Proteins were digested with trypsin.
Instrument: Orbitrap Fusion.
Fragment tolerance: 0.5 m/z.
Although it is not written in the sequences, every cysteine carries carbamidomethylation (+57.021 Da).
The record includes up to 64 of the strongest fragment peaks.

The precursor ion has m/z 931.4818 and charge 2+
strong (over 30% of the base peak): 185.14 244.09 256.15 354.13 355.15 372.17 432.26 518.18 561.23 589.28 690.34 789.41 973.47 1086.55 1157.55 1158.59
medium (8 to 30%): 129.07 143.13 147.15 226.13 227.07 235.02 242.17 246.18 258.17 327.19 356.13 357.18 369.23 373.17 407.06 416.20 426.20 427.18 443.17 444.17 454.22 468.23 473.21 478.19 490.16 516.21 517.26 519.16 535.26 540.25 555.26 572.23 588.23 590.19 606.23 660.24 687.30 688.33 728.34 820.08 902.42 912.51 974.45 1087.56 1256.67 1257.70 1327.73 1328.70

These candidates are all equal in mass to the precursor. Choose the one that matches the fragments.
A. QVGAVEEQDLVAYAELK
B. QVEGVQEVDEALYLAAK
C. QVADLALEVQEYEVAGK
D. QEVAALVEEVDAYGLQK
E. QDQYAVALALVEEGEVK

Answer: E
The counts of b and y ions that match are 4 for A, 2 for B, 1 for C, 3 for D and 16 for E.

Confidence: 99%
Fragment annotation:
129.07	y1-H2O
147.15	y1
226.13	b2-H2O
227.07	b2-NH3
244.09	b2
246.18	y2
354.13	b3-H2O
355.15	b3-NH3
356.13	b3-NH3 iso1
372.17	b3
373.17	b3 iso1
432.26	y4
517.26	b4-H2O
518.18	b4-NH3
519.16	b4-NH3 iso1
535.26	b4
561.23	y5
588.23	b5-H2O
589.28	b5-NH3
590.19	b5-NH3 iso1
606.23	b5
687.30	b6-H2O
688.33	b6-NH3
690.34	y6
789.41	y7
902.42	y8
973.47	y9
974.45	y9 iso1
1086.55	y10
1087.56	y10 iso1
1157.55	y11
1158.59	y11 iso1
1256.67	y12
1257.70	y12 iso1
1327.73	y13
1328.70	y13 iso1